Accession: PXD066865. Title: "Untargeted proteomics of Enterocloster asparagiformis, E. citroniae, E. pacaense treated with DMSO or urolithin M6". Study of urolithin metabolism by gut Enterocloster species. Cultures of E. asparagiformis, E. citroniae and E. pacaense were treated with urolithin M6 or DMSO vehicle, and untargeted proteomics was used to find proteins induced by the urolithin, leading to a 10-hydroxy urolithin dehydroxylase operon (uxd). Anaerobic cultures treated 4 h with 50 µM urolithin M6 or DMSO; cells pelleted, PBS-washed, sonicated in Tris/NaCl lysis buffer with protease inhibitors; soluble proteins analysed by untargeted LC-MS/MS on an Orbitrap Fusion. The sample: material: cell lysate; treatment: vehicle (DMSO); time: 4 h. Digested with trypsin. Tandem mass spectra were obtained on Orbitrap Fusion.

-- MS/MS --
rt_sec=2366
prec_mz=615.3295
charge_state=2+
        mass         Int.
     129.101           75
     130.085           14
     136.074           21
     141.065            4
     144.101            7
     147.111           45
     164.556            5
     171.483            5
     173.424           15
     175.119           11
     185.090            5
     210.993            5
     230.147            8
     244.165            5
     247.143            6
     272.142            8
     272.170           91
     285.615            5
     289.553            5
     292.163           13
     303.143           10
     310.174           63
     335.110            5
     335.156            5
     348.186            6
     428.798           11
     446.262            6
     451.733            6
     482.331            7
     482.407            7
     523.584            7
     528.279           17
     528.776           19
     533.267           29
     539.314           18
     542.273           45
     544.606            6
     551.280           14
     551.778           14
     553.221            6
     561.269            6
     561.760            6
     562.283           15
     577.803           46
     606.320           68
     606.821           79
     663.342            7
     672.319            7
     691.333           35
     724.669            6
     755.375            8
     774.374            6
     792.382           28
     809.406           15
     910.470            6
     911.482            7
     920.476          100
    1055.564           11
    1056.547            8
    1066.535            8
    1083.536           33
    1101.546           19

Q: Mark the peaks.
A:
ion	m/z
y1	147.111
y2	310.174
y4	539.314
b5	691.333
b6	792.382
b7	920.476
b8	1083.536
b8 2+	542.273
y1-H2O	129.101
y1-NH3	130.085
y2-H2O	292.163
b2-NH3	303.143
b6-H2O	774.374
b7-H2O 2+	451.733
b8-H2O 2+	533.267
a5	663.342
p-H2O 2+	606.320
TK internal	230.147
immonium Y	136.074
p-H2O 2+ iso1	606.821

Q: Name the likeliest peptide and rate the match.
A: YRIEETKYK (prob. 0.99)

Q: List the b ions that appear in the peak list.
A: b5, b6, b7 and b8.

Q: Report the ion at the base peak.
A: m/z 920.476 is assigned as b7, that is, the first 7 residues (YRIEETK), charge 1+.